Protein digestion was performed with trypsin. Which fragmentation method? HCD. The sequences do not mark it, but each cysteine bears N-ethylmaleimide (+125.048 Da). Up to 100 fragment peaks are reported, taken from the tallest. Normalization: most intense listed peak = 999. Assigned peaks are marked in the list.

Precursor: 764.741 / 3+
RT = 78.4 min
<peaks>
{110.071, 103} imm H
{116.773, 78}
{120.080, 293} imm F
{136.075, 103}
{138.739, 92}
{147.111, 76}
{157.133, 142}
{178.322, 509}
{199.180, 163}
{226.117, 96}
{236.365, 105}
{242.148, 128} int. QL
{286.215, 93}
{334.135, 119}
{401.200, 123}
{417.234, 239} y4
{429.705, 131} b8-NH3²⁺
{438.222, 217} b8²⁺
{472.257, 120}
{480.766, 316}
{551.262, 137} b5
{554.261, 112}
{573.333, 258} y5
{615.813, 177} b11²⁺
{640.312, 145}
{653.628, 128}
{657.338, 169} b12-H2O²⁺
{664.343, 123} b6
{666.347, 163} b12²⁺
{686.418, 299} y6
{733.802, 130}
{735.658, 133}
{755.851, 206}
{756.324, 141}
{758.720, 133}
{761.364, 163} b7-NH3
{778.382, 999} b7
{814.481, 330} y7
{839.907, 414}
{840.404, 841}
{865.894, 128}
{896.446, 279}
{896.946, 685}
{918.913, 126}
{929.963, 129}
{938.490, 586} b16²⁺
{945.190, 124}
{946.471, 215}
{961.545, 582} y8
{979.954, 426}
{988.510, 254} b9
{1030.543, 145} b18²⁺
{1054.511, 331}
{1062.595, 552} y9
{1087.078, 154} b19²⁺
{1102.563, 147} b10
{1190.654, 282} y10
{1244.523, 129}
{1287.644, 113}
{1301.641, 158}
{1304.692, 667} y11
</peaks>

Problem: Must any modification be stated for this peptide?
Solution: No reportable modification.

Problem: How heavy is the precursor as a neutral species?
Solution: 2291.201 Da, the result of (m/z minus 1.00728) times 3.

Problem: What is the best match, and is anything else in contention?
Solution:
- NDALHLNPINQTFQLRPSLT | 99%

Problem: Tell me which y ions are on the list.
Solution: y4, y5, y6, y7, y8, y9, y10 and y11.

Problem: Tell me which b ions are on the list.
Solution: b5, b6, b7, b8, b9, b10, b11, b12, b16, b18 and b19.

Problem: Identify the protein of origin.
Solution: RHTO0S04e01024g1_1 (RHTO0S_04e01024g, A0A061AWK1, Rhodotorula toruloides), residues 210 to 229; the same sequence is also encoded elsewhere (other genes: 1).